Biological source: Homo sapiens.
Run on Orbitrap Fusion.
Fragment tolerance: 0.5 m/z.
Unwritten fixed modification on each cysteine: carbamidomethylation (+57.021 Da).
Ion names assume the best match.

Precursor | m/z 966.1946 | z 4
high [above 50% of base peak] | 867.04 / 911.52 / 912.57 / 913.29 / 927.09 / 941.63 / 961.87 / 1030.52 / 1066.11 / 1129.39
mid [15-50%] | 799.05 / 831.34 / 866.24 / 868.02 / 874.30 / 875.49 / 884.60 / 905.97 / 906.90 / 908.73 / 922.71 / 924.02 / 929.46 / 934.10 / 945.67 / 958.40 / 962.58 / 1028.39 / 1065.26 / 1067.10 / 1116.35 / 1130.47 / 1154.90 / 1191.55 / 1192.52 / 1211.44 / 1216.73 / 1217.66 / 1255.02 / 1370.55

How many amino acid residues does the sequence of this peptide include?
35 residues in total.

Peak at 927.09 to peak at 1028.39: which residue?
Gap of 101.30 observed, consistent with residue mass 101.05 for threonine (T).

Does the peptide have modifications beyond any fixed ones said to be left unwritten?
Modified: yes (a heavy SILAC label on K9, a heavy SILAC label on R13, a heavy SILAC label on K17, a heavy SILAC label on K22 and a heavy SILAC label on K35).

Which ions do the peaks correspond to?
y7 at 799.05, y8 +Q at 927.09, y9 +T at 1028.39, y10 +T at 1129.39, y13 +GAL at 1370.55, y17(2+) at 924.02, y24(3+) at 884.60, y30(3+) at 1116.35, y33(3+) +GED at 1216.73, y34(3+) +D at 1255.02, b11 at 1211.44, b19(2+) at 1065.26, b26(3+) at 945.67, y10 iso1 at 1130.47

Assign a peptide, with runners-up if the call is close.
  VDGEDEEGK(+8)EDGR(+10)EEGK(+8)EDPEK(+8)GALTTQDENGQTK(+8): secure, 99%